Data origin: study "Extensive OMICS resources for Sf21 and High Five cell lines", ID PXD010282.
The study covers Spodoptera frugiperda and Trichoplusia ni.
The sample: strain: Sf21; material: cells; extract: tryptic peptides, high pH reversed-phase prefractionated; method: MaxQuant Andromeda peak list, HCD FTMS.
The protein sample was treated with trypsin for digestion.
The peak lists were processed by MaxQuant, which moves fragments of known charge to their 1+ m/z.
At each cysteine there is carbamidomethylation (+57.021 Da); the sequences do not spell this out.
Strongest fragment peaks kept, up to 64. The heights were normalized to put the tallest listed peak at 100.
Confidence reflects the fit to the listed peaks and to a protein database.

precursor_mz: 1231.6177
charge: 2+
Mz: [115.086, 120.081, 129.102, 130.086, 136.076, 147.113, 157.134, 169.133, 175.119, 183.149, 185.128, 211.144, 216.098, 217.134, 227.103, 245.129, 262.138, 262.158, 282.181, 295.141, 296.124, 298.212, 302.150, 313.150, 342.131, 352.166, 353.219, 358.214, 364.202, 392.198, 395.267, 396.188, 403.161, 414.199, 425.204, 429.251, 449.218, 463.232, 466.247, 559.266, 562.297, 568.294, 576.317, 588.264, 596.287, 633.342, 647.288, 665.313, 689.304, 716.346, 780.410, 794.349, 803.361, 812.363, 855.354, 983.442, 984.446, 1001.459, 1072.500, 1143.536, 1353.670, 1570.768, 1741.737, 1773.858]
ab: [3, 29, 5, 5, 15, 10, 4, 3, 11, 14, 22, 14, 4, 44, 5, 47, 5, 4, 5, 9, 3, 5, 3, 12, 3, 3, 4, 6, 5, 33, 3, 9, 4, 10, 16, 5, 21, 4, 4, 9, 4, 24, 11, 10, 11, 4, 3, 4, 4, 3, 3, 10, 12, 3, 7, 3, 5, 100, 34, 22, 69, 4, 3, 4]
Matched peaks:
* 147.113 = y1 +K
* 262.138 = y2 +D
* 425.204 = y3 +Y
* 588.264 = y4 +Y
* 689.304 = y5 +T
* 803.361 = y6 +N
* 1001.459 = y8 +PT
* 1072.500 = y9 +A
* 1143.536 = y10 +A
* 1353.670 = y12 +PI
* 1773.858 = y16
* 185.128 = b2 +LA
* 298.212 = b3 +L
* 395.267 = b4 +P
* 129.102 = y1-H2O
* 130.086 = y1-NH3
* 983.442 = y8-H2O
* 984.446 = y8-NH3
* 157.134 = a2
* 183.149 = internal LP-CO
* 211.144 = internal LP
* 216.098 = internal TN
* 217.134 = internal PF-CO
* 227.103 = internal EP
* 245.129 = internal PF
* 282.181 = internal ALP
* 295.141 = internal PTN-H2O
* 313.150 = internal PTN
* 352.166 = internal FFG
* 353.219 = internal PIAA
* 358.214 = internal LPF
* 392.198 = internal PFF
* 414.199 = internal PTNT
* 429.251 = internal ALPF
* 449.218 = internal PFFG
* 596.287 = internal PFFGF
* 120.081 = immonium F
* 136.076 = immonium Y
Interpretation: LALPFFGFSEPIAAPTNTYYDK
Est. probability: 0.99
Modifications: none
Formula: C119H168N24O33
Monoisotopic mass: 2461.2206 Da
Mass error: +0.1 ppm
Intensity explained: 81%
Precursor neutral mass: 2461.221 Da